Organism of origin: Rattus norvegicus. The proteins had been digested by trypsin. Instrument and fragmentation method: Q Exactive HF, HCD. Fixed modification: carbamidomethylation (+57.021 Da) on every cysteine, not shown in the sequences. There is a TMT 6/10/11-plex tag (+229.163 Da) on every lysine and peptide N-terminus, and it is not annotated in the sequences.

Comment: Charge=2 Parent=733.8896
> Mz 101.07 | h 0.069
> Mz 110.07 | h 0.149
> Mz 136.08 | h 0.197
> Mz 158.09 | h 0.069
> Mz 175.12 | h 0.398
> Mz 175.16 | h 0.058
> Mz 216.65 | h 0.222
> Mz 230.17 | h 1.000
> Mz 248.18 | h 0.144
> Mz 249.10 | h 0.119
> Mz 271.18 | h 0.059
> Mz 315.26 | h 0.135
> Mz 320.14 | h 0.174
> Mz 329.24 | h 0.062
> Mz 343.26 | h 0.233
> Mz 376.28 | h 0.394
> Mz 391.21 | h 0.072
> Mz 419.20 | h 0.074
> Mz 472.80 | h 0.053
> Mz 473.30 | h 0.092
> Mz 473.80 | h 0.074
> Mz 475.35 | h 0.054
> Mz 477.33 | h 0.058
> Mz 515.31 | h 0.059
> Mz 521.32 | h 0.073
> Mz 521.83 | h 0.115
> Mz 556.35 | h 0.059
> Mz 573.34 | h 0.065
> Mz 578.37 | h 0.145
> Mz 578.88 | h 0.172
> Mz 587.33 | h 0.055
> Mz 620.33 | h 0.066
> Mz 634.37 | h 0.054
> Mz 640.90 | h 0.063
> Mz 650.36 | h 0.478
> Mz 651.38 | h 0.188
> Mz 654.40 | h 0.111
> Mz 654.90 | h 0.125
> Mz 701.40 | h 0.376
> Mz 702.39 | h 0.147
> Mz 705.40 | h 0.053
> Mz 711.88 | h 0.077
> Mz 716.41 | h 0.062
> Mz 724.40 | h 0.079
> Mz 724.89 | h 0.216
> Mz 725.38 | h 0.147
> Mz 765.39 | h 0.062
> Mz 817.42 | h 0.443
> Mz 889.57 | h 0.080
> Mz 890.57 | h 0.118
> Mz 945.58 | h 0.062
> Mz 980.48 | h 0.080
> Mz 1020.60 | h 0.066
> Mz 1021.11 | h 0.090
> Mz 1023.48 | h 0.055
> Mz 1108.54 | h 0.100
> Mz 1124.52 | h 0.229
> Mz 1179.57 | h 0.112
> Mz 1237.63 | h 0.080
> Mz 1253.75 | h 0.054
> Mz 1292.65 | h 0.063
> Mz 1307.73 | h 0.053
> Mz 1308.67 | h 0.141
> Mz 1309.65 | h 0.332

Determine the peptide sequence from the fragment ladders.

The precursor m/z of 733.8896 at charge 2+ translates to a neutral mass of 1465.765 Da.

y series, read from the C-terminus, beginning at water plus a proton (19.018):
y1 175.12: +156.10 = R
y? 650.36: +475.24 = a stretch of undetermined residues
y? 765.39: +115.03 = D
y? 1023.48: +258.09 = perhaps E + E
y? 1124.52: +101.04 = T
Going from the last y ion to the whole peptide (MH+): 342.25 = L/I with the terminal +229.16

Beginning at a proton (1.007), read the b ions from the N-terminus:
b1 343.26: +342.25 = L/I with the terminal +229.16
b3 573.34: +230.08 = a gap that fits E + T (order open)
b4 702.39: +129.05 = E
b5 817.42: +115.03 = D
b6 980.48: +163.06 = Y
b7 1108.54: +128.06 = Q
b8 1179.57: +71.03 = A
b9 1292.65: +113.08 = L/I
Last b ion to whole peptide (MH+, less water): 156.11 = R

Joining the ladders at b 573.34 and y 1023.48: 129.04 = E

The matched peptide reads ITEEDYQALR and has a calculated mass of 1465.762 Da. Note that the steps do not separate L from I.

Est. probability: 0.99
Matched peaks: 175.12 = y1, 650.36 = y5, 765.39 = y6, 1023.48 = y8, 1124.52 = y9, 343.26 = b1, 573.34 = b3, 702.39 = b4, 817.42 = b5, 980.48 = b6, 1108.54 = b7, 1179.57 = b8, 1292.65 = b9, 158.09 = y1-NH3, 271.18 = y2-NH3, 315.26 = a1, 724.89 = precursor-H2O^2, 725.38 = precursor-NH3^2, 101.07 = Imm-Q, 136.08 = Imm-Y, 230.17 = intact tag